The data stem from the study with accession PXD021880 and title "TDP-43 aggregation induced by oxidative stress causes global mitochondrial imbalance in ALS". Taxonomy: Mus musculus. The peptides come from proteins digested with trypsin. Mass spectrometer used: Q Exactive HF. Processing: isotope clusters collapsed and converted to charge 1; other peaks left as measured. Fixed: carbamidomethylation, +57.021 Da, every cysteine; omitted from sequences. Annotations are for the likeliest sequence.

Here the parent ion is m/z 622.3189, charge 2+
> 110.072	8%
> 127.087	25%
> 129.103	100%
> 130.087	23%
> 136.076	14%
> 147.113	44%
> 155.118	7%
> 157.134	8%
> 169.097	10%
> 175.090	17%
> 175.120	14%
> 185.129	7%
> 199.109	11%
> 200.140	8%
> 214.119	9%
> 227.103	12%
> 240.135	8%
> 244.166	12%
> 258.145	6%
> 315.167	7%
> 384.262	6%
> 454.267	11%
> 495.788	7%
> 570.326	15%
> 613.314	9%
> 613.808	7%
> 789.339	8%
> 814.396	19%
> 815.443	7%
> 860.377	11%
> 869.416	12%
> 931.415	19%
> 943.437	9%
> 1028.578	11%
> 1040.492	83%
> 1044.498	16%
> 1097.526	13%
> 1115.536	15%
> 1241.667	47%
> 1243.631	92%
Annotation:
y1 147.113
y7 789.339
y8 860.377
y9 931.415
y10 1044.498
y11 1115.536
b2 200.140
b4 384.262
b9 869.416
b11 1097.526
y1-H2O 129.103
y1-NH3 130.087
y2-H2O 258.145
prec-H2O 2+ 613.314
prec-NH3 2+ 613.808
prec 1243.631
Imm-Y 136.076
Best hit: KALAAGGYDVEK with a sodium ion in place of a proton (+21.982 Da); the site is not settled - very likely, 90%